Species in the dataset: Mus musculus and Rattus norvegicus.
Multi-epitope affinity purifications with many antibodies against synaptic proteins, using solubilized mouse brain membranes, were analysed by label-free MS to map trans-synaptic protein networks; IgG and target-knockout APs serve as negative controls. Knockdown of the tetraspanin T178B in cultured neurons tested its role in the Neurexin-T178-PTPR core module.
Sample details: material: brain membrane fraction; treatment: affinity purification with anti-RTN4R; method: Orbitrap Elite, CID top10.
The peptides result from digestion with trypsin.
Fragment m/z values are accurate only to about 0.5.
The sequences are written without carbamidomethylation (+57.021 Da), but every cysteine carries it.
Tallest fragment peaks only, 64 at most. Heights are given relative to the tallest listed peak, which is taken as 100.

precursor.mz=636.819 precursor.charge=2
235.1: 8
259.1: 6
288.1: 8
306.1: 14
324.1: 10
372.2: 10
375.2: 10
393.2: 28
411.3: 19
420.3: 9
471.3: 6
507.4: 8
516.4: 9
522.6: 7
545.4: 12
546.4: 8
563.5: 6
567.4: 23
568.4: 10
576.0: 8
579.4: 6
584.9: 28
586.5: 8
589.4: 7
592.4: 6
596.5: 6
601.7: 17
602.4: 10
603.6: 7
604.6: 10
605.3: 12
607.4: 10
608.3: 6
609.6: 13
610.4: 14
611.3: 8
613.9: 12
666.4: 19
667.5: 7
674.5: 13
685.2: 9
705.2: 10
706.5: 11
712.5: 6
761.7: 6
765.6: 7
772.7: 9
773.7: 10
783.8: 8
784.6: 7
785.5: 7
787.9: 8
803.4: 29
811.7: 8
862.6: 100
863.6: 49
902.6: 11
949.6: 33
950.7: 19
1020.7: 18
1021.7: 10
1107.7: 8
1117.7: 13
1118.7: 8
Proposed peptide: [+27.9949]-HSASPVVFSSAR (confidence 0.75); alternatively HS[+27.9949]ASPVVFSSAR (confidence 0.10)
Localization is not certain.
Identified fragments under the best match:
235.1: 8 (b2-H2O)
259.1: 6 (unknown)
288.1: 8 (unknown)
306.1: 14 (b3-H2O)
324.1: 10 (b3)
372.2: 10 (unknown)
375.2: 10 (unknown)
393.2: 28 (b4-H2O)
411.3: 19 (b4)
420.3: 9 (y4)
471.3: 6 (unknown)
507.4: 8 (unknown)
516.4: 9 (unknown)
522.6: 7 (unknown)
545.4: 12 (unknown)
546.4: 8 (unknown)
563.5: 6 (unknown)
567.4: 23 (y5)
568.4: 10 (y5 isotope)
576.0: 8 (unknown)
579.4: 6 (a6)
584.9: 28 (unknown)
586.5: 8 (unknown)
589.4: 7 (b6-H2O)
592.4: 6 (unknown)
596.5: 6 (unknown)
601.7: 17 (unknown)
602.4: 10 (unknown)
603.6: 7 (unknown)
604.6: 10 (unknown)
605.3: 12 (unknown)
607.4: 10 (b6)
608.3: 6 (unknown)
609.6: 13 (unknown)
610.4: 14 (unknown)
611.3: 8 (unknown)
613.9: 12 (unknown)
666.4: 19 (y6)
667.5: 7 (y6 isotope)
674.5: 13 (unknown)
685.2: 9 (unknown)
705.2: 10 (unknown)
706.5: 11 (b7)
712.5: 6 (unknown)
761.7: 6 (unknown)
765.6: 7 (y7)
772.7: 9 (unknown)
773.7: 10 (unknown)
783.8: 8 (unknown)
784.6: 7 (unknown)
785.5: 7 (unknown)
787.9: 8 (unknown)
803.4: 29 (unknown)
811.7: 8 (unknown)
862.6: 100 (y8)
863.6: 49 (y8 isotope)
902.6: 11 (unknown)
949.6: 33 (y9)
950.7: 19 (y9 isotope)
1020.7: 18 (y10)
1021.7: 10 (y10 isotope)
1107.7: 8 (y11)
1117.7: 13 (unknown)
1118.7: 8 (unknown)